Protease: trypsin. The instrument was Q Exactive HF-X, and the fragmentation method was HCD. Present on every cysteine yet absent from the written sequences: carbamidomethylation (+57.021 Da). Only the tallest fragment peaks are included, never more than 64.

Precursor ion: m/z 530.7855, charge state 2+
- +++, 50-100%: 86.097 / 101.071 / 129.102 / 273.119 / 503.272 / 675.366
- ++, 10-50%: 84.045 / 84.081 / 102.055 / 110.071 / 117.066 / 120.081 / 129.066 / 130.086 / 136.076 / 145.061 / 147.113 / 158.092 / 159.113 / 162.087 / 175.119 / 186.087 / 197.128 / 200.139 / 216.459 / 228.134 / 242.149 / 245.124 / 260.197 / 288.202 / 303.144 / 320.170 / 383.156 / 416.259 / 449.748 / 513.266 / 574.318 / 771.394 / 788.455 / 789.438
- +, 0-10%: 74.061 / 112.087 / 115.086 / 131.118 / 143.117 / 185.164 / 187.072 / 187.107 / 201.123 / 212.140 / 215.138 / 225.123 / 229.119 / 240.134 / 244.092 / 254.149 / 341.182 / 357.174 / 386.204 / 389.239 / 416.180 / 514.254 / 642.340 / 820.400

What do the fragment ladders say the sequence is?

The neutral mass of the precursor (m/z 530.7855, 2+) is 1059.556 Da.

Reading from the C-terminal end, the y series starts at water plus a proton (19.018):
y1 147.113: +128.095 = K
y2 260.197: +113.084 = L/I
y3 389.239: +129.042 = E
y5 574.318: +185.079 = possibly A + N, or G + Q (order not shown)
y6 675.366: +101.048 = T
y7 788.455: +113.089 = L/I
Subtract the last y ion from the whole peptide (MH+): 272.11 = residues not identified by this step

Beginning at a proton (1.007), read the b ions from the N-terminus:
b2 145.061: +144.054 = possibly G + S (order not shown)
b3 273.119: +128.058 = Q
b4 386.204: +113.085 = L/I

That gives <gap 144.054>QLT<gap 185.079>ELK; these steps do not settle the rest. I and L are not distinguished.

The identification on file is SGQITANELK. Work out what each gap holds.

The gap of 144.054 is SG, calculated 144.053.
The gap of 185.079 is AN, calculated 185.080.
Peptide mass: 1059.556 Da (calculated).

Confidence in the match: 0.99
Ions assigned:
y1: 147.113
y2: 260.197
y3: 389.239
y5: 574.318
y6: 675.366
y7: 788.455
b2: 145.061
b3: 273.119
b4: 386.204
y1-H2O: 129.102
y1-NH3: 130.086
y8-H2O^2+: 449.748
a2: 117.066
a3: 245.124
int(NEL): 357.174
int(TANE): 416.180
imm. T: 74.061
imm. E-H2O: 84.045
imm. K-NH3: 84.081
imm. L/I: 86.097
imm. Q: 101.071
imm. E: 102.055